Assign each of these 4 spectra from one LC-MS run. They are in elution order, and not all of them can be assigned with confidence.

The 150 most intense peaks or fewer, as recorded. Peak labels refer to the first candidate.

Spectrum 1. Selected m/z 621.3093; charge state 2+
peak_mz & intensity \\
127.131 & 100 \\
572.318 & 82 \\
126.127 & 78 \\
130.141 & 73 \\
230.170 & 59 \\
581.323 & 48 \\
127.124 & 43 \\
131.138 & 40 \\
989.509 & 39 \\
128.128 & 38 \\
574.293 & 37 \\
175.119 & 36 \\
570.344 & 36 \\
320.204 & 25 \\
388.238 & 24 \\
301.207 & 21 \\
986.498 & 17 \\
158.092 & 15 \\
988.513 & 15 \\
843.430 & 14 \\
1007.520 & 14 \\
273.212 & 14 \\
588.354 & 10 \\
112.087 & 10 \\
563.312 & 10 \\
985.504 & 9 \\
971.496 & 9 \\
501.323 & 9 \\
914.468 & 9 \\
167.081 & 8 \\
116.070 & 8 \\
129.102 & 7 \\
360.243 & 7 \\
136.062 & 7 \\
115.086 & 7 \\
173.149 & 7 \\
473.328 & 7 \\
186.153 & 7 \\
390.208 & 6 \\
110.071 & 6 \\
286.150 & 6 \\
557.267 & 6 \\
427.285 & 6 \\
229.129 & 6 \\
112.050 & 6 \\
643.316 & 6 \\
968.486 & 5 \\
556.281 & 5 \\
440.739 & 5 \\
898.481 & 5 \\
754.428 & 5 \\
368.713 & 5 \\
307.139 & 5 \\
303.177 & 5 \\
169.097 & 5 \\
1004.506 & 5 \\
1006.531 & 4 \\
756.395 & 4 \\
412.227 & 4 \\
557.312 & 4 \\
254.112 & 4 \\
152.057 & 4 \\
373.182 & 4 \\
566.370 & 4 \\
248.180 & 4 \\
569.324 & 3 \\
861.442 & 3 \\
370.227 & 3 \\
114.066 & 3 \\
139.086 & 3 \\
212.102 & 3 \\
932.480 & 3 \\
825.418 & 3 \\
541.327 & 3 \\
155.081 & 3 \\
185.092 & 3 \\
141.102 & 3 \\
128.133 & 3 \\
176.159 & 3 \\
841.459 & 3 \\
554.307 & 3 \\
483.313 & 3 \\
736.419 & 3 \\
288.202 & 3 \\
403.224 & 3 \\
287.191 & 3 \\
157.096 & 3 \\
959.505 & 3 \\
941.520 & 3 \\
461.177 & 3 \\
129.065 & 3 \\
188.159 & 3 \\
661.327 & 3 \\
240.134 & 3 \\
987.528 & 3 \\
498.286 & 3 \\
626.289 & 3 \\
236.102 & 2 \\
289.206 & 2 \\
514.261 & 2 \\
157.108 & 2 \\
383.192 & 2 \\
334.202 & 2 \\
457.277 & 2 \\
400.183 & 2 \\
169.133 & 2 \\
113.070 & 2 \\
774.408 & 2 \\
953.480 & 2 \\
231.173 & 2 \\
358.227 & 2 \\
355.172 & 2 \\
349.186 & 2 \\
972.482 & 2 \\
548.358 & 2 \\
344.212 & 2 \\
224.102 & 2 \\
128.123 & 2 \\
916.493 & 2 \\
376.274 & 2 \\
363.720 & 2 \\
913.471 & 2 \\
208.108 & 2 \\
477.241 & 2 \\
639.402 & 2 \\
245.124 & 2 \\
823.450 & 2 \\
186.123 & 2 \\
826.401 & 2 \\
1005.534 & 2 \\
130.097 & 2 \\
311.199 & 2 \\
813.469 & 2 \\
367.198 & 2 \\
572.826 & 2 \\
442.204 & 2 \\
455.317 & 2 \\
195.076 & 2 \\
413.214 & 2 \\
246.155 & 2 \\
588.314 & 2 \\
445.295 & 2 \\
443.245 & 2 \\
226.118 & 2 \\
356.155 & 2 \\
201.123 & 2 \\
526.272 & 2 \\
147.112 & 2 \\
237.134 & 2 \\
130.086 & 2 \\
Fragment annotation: 175.119 [y1] | 246.155 [y2] | 303.177 [y3] | 390.208 [y4] | 477.241 [y5] | 574.293 [y6] | 301.207 [b1] | 388.238 [b2] | 501.323 [b3] | 157.108 [y1-18] | 158.092 [y1-17] | 229.129 [y2-17] | 286.150 [y3-17] | 373.182 [y4-17] | 556.281 [y6-18] | 557.267 [y6-17] | 643.316 [y7-98] | 756.395 [y8-98] | 843.430 [y9-98] | 370.227 [b2-18] | 483.313 [b3-18] | 570.344 [b4-98] | 754.428 [b6-98] | 841.459 [b7-98] | 898.481 [b8-98] | 273.212 [a1] | 360.243 [a2] | 473.328 [a3] | 572.318 [p-98^2] | 129.065 [internal GA] | 157.096 [internal PS-28] | 167.081 [internal PS-18] | 185.092 [internal PS] | 201.123 [internal SI] | 400.183 [internal PSSGA] | 112.087 [immonium R-17] | 230.170 [intact tag] | 126.127 [reporter ion] | 127.124 [reporter ion] | 127.131 [reporter ion] | 128.123 [reporter ion] | 128.128 [reporter ion] | 128.133 [reporter ion] | 130.141 [reporter ion] | 131.138 [reporter ion] | 231.173 [intact tag+i]
Interpretation: (tmt)-ASIS(ph)PSSGAR (0.99)
Modifications: a TMT 6/10/11-plex tag on the N-terminus and phosphorylation on S4
Molecular formula: C45[13C]4H86N14[15N]O20P
Calculated mass: 1240.6016 Da
Explained intensity: 64%

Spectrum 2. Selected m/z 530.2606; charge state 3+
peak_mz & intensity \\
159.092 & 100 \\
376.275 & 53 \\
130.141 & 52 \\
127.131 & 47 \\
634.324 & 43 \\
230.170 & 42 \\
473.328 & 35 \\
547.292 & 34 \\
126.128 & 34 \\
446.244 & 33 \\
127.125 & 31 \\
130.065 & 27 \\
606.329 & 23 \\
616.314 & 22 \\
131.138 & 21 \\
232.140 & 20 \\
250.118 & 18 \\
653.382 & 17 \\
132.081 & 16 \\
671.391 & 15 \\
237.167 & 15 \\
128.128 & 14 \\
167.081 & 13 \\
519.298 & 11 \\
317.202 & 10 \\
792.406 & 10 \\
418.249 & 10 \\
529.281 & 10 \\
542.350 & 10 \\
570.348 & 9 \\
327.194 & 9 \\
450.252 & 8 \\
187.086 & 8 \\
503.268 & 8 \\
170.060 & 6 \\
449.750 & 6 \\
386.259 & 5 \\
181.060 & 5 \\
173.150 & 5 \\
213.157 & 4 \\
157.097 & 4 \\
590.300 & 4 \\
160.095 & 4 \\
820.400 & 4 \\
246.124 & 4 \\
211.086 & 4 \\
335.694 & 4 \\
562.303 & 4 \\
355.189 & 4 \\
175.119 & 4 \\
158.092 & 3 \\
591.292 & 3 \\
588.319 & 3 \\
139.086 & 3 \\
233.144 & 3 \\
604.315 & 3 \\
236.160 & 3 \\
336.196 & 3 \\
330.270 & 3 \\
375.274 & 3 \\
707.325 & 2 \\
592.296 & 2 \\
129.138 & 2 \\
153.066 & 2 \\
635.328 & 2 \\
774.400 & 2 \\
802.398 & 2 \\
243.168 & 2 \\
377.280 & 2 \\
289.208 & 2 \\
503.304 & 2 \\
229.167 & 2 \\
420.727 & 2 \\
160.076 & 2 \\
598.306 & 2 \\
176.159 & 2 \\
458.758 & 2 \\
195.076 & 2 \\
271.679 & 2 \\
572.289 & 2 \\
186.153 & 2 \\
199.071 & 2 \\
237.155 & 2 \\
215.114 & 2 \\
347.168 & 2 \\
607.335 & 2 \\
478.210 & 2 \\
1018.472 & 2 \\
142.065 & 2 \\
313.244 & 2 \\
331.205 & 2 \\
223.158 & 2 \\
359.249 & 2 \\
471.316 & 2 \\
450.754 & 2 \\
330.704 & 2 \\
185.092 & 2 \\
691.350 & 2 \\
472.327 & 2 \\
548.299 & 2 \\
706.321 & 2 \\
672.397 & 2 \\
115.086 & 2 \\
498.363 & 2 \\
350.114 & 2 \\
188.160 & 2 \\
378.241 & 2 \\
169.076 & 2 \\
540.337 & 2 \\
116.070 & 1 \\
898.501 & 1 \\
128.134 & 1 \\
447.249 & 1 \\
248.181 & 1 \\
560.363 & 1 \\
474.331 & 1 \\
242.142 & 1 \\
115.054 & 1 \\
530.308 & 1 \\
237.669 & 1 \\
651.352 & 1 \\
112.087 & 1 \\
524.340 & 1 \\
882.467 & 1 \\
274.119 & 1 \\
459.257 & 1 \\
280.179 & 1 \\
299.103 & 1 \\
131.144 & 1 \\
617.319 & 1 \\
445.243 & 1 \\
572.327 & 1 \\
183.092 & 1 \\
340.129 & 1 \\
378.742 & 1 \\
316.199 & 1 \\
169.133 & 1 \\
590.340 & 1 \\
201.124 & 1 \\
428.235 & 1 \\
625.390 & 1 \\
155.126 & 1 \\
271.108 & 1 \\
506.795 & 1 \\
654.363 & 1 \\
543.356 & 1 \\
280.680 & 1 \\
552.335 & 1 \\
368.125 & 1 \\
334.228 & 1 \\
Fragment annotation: 376.275 [y1] | 473.328 [y2] | 237.167 [y2^2] | 317.202 [b1] | 446.244 [b2] | 547.292 [b3] | 634.324 [b4] | 820.400 [b5] | 359.249 [y1-17] | 542.350 [y3-98] | 271.679 [y3-98^2] | 671.391 [y4-98] | 428.235 [b2-18] | 616.314 [b4-18] | 802.398 [b5-18] | 1018.472 [b7-98] | 289.208 [a1] | 418.249 [a2] | 519.298 [a3] | 606.329 [a4] | 792.406 [a5] | 246.124 [internal SW-28] | 274.119 [internal SW] | 159.092 [immonium W] | 230.170 [intact tag] | 126.128 [reporter ion] | 127.125 [reporter ion] | 127.131 [reporter ion] | 128.128 [reporter ion] | 128.134 [reporter ion] | 129.138 [reporter ion] | 130.141 [reporter ion] | 131.138 [reporter ion] | 131.144 [reporter ion] | 160.095 [immonium W+i] | 237.669 [y2^2+i] | 377.280 [y1+i] | 447.249 [b2+i] | 474.331 [y2+i] | 543.356 [y3-98+i] | 548.299 [b3+i] | 607.335 [a4+i] | 617.319 [b4-18+i] | 635.328 [b4+i] | 672.397 [y4-98+i]
Interpretation: (tmt)-SETSWES(ph)PK(tmt) (0.99)
Modifications: a TMT 6/10/11-plex tag on the N-terminus, phosphorylation on S7 and a TMT 6/10/11-plex tag on K9
Molecular formula: C61[13C]8H108N13[15N]2O25P
Calculated mass: 1587.7587 Da
Explained intensity: 66%

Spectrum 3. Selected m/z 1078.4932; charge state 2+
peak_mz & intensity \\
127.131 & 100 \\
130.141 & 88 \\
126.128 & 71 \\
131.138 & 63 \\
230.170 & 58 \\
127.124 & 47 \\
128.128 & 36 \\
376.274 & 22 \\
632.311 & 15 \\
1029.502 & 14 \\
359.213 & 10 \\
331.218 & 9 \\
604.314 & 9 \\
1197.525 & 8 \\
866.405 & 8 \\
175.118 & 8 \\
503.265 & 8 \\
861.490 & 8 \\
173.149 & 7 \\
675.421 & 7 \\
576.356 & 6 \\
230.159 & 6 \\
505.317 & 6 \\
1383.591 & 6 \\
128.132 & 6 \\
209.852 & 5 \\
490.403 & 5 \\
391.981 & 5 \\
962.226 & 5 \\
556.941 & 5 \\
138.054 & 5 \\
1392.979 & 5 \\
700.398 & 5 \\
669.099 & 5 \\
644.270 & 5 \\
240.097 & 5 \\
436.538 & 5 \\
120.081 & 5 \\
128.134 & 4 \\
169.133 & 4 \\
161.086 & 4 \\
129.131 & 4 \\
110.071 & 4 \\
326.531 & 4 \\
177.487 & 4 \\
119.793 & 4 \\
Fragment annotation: 376.274 [y1] | 505.317 [y2] | 576.356 [y3] | 675.421 [y4] | 861.490 [y6] | 359.213 [b1] | 503.265 [b3] | 632.311 [b4] | 866.405 [b6] | 1197.525 [b9-98] | 1383.591 [b11-98] | 331.218 [a1] | 604.314 [a4] | 1029.502 [p-98^2] | 120.081 [immonium F] | 230.170 [intact tag] | 126.128 [reporter ion] | 127.124 [reporter ion] | 127.131 [reporter ion] | 128.128 [reporter ion] | 128.132 [reporter ion] | 128.134 [reporter ion] | 129.131 [reporter ion] | 130.141 [reporter ion] | 131.138 [reporter ion]
Interpretation: (tmt)-EGSEFSFS(ph)DGEVAEK(tmt) (0.95)
Modifications: a TMT 6/10/11-plex tag on the N-terminus, phosphorylation on S8 and a TMT 6/10/11-plex tag on K15
Molecular formula: C85[13C]8H141N18[15N]2O36P
Calculated mass: 2154.9764 Da
Explained intensity: 86%

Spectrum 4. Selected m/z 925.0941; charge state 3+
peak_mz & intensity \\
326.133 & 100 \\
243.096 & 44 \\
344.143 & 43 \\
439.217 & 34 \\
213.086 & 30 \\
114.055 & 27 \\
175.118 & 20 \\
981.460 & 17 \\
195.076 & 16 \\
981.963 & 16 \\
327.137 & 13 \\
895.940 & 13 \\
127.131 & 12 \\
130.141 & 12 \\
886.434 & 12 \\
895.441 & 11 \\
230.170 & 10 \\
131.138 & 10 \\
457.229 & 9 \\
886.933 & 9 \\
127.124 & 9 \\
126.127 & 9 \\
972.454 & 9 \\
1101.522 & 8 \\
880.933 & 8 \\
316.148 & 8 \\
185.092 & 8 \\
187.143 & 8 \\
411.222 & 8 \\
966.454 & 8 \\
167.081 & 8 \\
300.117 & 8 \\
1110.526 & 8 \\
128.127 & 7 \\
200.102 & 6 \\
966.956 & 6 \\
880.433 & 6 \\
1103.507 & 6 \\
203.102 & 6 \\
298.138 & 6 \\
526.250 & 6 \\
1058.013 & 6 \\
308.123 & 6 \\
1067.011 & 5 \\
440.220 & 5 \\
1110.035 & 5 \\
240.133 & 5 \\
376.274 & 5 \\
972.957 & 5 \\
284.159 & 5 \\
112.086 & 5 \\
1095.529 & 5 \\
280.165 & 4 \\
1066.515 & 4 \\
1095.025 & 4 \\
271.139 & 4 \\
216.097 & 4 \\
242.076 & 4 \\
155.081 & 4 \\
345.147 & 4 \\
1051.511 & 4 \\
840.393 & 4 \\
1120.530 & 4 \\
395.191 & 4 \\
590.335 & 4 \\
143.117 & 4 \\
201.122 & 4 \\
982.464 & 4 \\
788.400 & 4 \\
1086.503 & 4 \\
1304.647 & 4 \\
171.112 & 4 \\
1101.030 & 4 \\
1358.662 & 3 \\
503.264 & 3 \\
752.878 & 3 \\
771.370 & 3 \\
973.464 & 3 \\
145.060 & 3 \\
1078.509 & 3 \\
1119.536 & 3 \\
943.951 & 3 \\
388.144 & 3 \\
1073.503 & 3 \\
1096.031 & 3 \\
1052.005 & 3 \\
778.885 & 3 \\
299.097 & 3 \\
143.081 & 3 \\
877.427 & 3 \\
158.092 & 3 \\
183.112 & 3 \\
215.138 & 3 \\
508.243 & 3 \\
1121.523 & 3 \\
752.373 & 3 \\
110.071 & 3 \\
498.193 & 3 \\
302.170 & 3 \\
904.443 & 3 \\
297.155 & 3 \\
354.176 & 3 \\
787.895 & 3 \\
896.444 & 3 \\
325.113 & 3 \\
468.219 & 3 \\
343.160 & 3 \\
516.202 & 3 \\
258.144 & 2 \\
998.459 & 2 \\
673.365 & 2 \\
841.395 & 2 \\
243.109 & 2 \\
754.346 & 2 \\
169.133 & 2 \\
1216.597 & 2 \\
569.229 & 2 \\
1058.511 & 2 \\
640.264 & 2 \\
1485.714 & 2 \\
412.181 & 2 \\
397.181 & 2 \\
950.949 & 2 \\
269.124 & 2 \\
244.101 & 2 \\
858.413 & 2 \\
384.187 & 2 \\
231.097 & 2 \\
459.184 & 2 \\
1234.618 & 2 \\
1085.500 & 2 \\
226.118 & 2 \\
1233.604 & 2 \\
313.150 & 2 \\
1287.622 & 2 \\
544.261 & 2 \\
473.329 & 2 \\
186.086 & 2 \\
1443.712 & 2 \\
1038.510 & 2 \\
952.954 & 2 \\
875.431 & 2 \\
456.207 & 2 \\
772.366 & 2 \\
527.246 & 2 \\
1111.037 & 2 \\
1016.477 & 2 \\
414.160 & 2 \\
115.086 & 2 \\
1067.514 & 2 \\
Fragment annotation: 175.118 [y1] | 590.335 [y5] | 114.055 [b1] | 243.096 [b2] | 344.143 [b3] | 457.229 [b4] | 544.261 [b5] | 158.092 [y1-17] | 788.400 [y7-98] | 875.431 [y8-98] | 1120.530 [y11-98] | 1233.604 [y12-98] | 1304.647 [y13-98] | 752.373 [y16-98^2] | 787.895 [y17-98^2] | 895.441 [y20-98^2] | 952.954 [y21-98^2] | 981.460 [y22-98^2] | 1066.515 [y24-98^2] | 1110.035 [y25-98^2] | 326.133 [b3-18] | 439.217 [b4-18] | 526.250 [b5-18] | 316.148 [a3] | 115.086 [internal AA-28] | 143.081 [internal AA] | 143.117 [internal GL-28] | 145.060 [internal SG] | 171.112 [internal GL] | 183.112 [internal LS-18] | 187.143 [internal TL-28] | 200.102 [internal GAA] | 201.122 [internal LS] | 203.102 [internal ET-28] | 213.086 [internal ET-18] | 215.138 [internal TL] | 216.097 [internal SGA] | 231.097 [internal ET] | 240.133 [internal LSG-18] | 258.144 [internal LSG] | 271.139 [internal AAGA] | 284.159 [internal TLS-18] | 302.170 [internal TLS] | 343.160 [internal GLGD] | 112.086 [immonium R-17] | 126.127 [reporter ion] | 127.124 [reporter ion] | 127.131 [reporter ion] | 128.127 [reporter ion] | 130.141 [reporter ion] | 131.138 [reporter ion] | 244.101 [b2+i] | 327.137 [b3-18+i] | 345.147 [b3+i] | 440.220 [b4-18+i] | 752.878 [y16-98^2+i] | 895.940 [y20-98^2+i] | 896.444 [y20-98^2+2i] | 981.963 [y22-98^2+i] | 982.464 [y22-98^2+2i] | 1067.011 [y24-98^2+i] | 1067.514 [y24-98^2+2i] | 1234.618 [y12-98+i]
Interpretation: (ac)-AETLSGLGDSGAAGAAALSSASS(ph)ETGTRR (0.40) or (ac)-AETLSGLGDSGAAGAAALS(ph)SASSETGTRR (0.25) or (ac)-AETLSGLGDSGAAGAAALSSAS(ph)SETGTRR (0.15) or (ac)-AETLSGLGDSGAAGAAALSS(ph)ASSETGTRR (0.15)

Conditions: The sample material stems from Homo sapiens. Proteolytic enzyme: trypsin. The mass spectrometer was Q Exactive.